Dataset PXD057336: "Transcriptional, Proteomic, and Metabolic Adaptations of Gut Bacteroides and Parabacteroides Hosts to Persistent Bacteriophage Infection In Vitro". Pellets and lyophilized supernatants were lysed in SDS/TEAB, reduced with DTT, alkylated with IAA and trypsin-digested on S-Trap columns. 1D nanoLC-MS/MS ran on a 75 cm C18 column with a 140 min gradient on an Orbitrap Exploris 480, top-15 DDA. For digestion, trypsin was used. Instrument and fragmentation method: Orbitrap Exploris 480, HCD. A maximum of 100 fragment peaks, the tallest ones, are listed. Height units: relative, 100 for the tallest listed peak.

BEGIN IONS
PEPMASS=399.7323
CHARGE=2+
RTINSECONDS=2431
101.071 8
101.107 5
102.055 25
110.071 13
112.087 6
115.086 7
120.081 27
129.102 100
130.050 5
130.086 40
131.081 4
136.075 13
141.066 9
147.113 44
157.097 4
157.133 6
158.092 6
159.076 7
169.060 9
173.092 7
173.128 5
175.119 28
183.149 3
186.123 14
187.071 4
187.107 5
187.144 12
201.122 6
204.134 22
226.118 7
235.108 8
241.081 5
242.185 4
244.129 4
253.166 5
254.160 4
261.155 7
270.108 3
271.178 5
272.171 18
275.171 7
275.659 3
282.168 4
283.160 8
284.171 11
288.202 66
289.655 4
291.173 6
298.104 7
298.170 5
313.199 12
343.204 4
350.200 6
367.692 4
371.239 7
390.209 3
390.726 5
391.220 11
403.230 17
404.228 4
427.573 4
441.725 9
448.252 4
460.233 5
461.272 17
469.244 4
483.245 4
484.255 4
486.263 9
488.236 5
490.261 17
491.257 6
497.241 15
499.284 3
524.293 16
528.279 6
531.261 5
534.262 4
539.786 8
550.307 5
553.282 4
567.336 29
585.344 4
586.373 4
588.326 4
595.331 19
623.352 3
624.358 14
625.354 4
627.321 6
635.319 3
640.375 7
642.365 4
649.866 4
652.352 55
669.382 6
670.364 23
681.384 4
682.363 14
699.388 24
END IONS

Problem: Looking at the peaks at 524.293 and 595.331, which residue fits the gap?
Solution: Subtraction gives 71.038, which matches the residue mass of alanine (A) (71.037).

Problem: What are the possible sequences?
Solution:
* VGRPNAGK	98%

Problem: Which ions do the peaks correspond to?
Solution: 101.107: immonium K, 112.087: immonium R-NH3, 129.102: a2, 130.086: y1-NH3, 147.113: y1, 157.097: b2, 186.123: y2-H2O, 187.107: y2-NH3, 204.134: y2, 275.171: y3, 289.655: b6-NH3++, 298.170: b6++, 313.199: b3, 350.200: y7++, 390.726: prec-H2O++, 391.220: prec-NH3++, 469.244: y5-NH3, 486.263: y5, 524.293: b5, 567.336: a6, 595.331: b6, 624.358: a7, 635.319: b7-NH3, 642.365: y6, 652.352: b7, 682.363: y7-NH3, 699.388: y7

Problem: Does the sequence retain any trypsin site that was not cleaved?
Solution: There are none.